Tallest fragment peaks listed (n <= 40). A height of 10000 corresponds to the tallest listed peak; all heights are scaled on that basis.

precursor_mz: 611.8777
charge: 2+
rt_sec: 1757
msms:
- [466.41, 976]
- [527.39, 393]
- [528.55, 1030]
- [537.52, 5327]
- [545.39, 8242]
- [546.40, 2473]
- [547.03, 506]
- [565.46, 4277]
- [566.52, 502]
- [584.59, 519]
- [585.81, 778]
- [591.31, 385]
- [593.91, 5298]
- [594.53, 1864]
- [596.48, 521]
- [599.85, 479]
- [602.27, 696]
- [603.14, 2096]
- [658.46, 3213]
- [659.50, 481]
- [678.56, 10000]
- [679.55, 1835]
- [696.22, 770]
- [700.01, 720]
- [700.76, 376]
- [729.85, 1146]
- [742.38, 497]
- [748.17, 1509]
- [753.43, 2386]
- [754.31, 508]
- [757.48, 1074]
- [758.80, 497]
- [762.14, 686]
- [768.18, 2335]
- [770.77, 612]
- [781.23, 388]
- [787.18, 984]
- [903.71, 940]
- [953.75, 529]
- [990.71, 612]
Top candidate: RLPVVLPQSTL, 0.99
Modified residues: none
Formula: C56H99N15O15
Theoretical neutral mass: 1221.7445 Da
Error: -3.0 ppm
Explained intensity: 55%
Bond coverage: 6 of 10
Measured neutral mass: 1221.741 Da
Order not shown by the fragments: R1-L2, P3-V4, P7-Q8, T10-L11
Identified fragments: b4 = 466.41, y5-H2O = 527.39, y5 = 545.39, y5 M+1 = 546.40, b5 = 565.46, b5 M+1 = 566.52, precursor-H2O 2+ = 603.14, y6 = 658.46, y6 M+1 = 659.50, b6 = 678.56, b6 M+1 = 679.55, y7 = 757.48, b8 = 903.71, y9 = 953.75, b9 = 990.71

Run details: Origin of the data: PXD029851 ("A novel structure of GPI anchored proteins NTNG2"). Taxonomy: Homo sapiens. Recorded for this sample: strain: Expi293F; material: purified protein from PI-PLC-released cell supernatant; genotype: transient expression of HA-NTNG2; extract: HA affinity purification, in-gel chymotrypsin digest. Digestion protease: chymotrypsin. Instrument = LTQ Orbitrap Velos. Fragments were measured at unit resolution, so match them within 0.5 m/z.